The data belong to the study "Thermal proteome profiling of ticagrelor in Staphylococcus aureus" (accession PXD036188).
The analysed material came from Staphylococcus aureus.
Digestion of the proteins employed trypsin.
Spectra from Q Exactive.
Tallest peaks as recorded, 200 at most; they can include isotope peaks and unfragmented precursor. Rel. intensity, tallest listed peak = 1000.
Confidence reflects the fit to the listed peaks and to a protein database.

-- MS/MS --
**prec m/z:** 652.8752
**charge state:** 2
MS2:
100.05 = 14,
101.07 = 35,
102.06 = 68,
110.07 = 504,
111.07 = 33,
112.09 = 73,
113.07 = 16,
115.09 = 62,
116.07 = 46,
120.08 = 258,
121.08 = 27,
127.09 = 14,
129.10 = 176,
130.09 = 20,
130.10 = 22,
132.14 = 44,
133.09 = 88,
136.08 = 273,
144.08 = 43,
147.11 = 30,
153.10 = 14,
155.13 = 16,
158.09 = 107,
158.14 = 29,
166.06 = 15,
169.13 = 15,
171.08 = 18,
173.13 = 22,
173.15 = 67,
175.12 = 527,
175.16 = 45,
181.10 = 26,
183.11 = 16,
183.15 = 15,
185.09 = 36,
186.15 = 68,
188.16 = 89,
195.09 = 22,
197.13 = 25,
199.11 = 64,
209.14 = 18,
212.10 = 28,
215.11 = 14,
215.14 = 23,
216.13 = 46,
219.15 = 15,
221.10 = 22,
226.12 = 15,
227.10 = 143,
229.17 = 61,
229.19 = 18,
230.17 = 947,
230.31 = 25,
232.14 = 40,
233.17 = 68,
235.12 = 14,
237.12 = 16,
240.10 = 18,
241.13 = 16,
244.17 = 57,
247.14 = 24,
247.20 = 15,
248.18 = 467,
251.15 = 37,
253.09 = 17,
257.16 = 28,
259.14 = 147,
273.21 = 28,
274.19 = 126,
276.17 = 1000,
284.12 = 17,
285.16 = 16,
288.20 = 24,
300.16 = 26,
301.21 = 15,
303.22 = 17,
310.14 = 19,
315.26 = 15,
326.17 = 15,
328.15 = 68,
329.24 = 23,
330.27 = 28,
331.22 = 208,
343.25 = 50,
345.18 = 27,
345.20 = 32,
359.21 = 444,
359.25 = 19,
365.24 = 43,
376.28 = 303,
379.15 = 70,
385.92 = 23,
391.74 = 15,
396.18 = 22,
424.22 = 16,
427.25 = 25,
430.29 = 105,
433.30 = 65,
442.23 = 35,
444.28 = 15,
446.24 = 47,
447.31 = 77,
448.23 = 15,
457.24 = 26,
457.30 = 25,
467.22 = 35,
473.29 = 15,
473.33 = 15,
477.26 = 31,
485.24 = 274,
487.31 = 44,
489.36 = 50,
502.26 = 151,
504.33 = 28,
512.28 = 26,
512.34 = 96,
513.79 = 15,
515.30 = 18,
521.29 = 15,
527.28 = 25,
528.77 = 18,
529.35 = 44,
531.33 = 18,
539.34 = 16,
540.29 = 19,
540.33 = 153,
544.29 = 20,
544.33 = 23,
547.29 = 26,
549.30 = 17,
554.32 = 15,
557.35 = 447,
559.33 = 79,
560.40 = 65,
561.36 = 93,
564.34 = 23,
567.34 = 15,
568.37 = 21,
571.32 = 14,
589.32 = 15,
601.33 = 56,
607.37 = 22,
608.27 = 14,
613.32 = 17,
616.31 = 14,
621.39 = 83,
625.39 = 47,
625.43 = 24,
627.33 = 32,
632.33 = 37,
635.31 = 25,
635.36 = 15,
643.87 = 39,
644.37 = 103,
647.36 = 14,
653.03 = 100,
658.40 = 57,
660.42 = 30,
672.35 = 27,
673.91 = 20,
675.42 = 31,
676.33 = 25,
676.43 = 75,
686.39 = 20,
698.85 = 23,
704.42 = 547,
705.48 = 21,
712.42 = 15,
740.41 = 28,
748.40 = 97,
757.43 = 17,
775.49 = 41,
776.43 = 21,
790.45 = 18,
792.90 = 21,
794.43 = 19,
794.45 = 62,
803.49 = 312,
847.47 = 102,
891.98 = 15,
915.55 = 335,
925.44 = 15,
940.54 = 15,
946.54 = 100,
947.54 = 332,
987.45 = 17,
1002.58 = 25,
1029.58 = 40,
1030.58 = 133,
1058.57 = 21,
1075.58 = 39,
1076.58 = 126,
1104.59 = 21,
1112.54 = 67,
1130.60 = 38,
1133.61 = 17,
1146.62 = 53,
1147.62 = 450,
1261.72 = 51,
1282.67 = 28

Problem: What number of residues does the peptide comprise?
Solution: 9 amino acid residues.

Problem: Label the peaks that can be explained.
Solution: 175.12 = y1 +R | 276.17 = y2 +T | 502.26 = y4 +PE | 601.33 = y5 +V | 748.40 = y6 +F | 847.47 = y7 +V | 946.54 = y8 +V | 359.21 = b1 +[+229.1629]-E | 557.35 = b3 +VV | 704.42 = b4 +F | 803.49 = b5 +V | 1029.58 = b7 +PE | 158.09 = y1-NH3 | 259.14 = y2-NH3 | 485.24 = y4-NH3 | 539.34 = b3-H2O | 331.22 = a1 | 430.29 = a2 | 529.35 = a3 | 676.43 = a4 | 775.49 = a5 | 643.87 = p-H2O(2+) | 169.13 = internal VP-CO | 197.13 = internal VP | 199.11 = internal PE-CO | 219.15 = internal VF-CO | 227.10 = internal PE | 247.14 = internal VF | 310.14 = internal PET-H2O | 326.17 = internal VPE | 328.15 = internal PET | 102.06 = E immonium | 112.09 = R-NH3 immonium | 120.08 = F immonium | 230.17 = intact tag | 121.08 = F immonium iso1

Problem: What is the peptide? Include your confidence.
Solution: [+229.1629]-EVVFVPETR [99%]

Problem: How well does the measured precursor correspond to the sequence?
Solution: The calculated m/z is 652.8742, so the error is +1.5 ppm.

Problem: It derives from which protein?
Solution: Phosphoglycerate kinase (pgk, P68820), residues 88 to 96; number of other genes with the same peptide: 1.

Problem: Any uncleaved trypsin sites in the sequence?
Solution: None present.

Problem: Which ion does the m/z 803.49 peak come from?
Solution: The ion b5 gives the peak at m/z 803.49; it corresponds to the first 5 residues (EVVFV), charge 1+.